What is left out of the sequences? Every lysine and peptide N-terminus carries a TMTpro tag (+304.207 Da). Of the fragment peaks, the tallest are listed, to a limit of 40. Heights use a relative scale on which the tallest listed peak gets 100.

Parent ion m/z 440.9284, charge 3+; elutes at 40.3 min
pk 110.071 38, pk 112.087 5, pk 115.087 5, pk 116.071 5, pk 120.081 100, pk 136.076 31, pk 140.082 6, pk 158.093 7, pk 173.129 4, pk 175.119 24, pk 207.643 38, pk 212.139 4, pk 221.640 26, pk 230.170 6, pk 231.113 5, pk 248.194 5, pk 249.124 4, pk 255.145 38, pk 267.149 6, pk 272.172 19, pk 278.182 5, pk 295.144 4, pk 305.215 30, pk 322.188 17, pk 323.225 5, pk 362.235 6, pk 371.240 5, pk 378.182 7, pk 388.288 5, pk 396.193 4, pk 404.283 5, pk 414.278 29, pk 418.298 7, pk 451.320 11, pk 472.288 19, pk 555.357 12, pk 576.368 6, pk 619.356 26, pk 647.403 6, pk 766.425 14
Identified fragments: 175.119 = y1, 272.172 = y2, 371.240 = y3, 472.288 = y4, 619.356 = y5, 766.425 = y6, 221.640 = b1 2+, 555.357 = b2, 278.182 = b2 2+, 158.093 = y1-NH3, 255.145 = y2-NH3, 414.278 = a1, 231.113 = internal-FT-H2O, 249.124 = internal-FT, 267.149 = internal-FF-CO, 295.144 = internal-FF, 378.182 = internal-FFT-H2O, 396.193 = internal-FFT, 110.071 = imm. H, 112.087 = imm. R-NH3, 120.081 = imm. F, 305.215 = cleaved tag
Putative peptide: HLFFTVPR
Est. probability: 0.99
Formula: C58[13C]7H98N14[15N]2O13 | Calculated mass: 1319.7675 Da | Share of listed intensity explained: 71% | Protein: Transformation/transcription domain-associated protein (TRRAP, Q9Y4A5) | Location: 3566-3573 | Precursor neutral mass: 1319.763 Da | Order taken from the database: none

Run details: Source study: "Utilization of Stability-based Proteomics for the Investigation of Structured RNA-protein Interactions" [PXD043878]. Source species: Homo sapiens. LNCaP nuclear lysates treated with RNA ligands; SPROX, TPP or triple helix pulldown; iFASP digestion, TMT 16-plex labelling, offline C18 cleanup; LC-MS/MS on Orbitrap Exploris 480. Cleaved with trypsin. Measured on Orbitrap Exploris 480 (HCD).